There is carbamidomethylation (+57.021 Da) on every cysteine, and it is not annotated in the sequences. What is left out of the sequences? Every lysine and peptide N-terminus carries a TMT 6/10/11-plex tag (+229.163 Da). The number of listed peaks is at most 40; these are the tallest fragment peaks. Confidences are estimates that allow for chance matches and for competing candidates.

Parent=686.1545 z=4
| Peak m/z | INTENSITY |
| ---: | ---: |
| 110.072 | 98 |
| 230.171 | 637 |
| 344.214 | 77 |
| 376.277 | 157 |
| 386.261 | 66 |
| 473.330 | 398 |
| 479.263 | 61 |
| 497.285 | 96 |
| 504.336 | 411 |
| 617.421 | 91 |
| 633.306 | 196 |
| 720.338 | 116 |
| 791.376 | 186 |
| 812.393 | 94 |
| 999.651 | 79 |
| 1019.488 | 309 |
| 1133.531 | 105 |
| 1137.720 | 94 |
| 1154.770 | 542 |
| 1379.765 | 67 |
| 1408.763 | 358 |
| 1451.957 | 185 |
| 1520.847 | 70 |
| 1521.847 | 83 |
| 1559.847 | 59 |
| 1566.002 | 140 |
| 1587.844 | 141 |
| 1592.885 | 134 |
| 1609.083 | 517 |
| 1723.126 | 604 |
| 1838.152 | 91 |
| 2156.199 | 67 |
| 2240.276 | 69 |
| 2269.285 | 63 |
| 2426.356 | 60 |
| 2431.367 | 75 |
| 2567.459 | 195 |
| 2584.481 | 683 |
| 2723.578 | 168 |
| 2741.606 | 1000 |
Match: NSSDSAIDNPKPNKLPK (0.99)
Modified residues: only the fixed ones | Molecular formula: C109[13C]16H209N27[15N]4O36 | Theoretical neutral mass: 2740.5895 Da | Mass error: -0.2 ppm | Observed mass: 2740.589 Da | Residues whose order the peaks leave open: S2-D4, P10-K11, P12-K14
Labelled peaks: 376.277 y1, 473.330 y2, 1154.770 y6, 1609.083 y8, 1723.126 y9, 1838.152 y10, 344.214 b1, 633.306 b4, 720.338 b5, 791.376 b6, 1019.488 b8, 1133.531 b9, 1587.844 b11, 2156.199 b14, 2269.285 b15, 1559.847 a11, 2741.606 p, 230.171 whole tag

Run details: The sample was taken from Homo sapiens. Recorded for this sample: strain: iPSC line with NKX2-1 GFP and SFTPC tdTomato reporters; material: iPSC-derived alveolar epithelial type 2 cells; genotype: doxycycline-inducible KRAS G12D in AAVS1; extract: whole proteome; tmt mix: doxycycline vs vehicle. Cleavage enzyme: trypsin. MS instrument: Q Exactive HF-X. These are deconvoluted peaks, so an ion of higher charge, the precursor included, can appear at its 1+ m/z.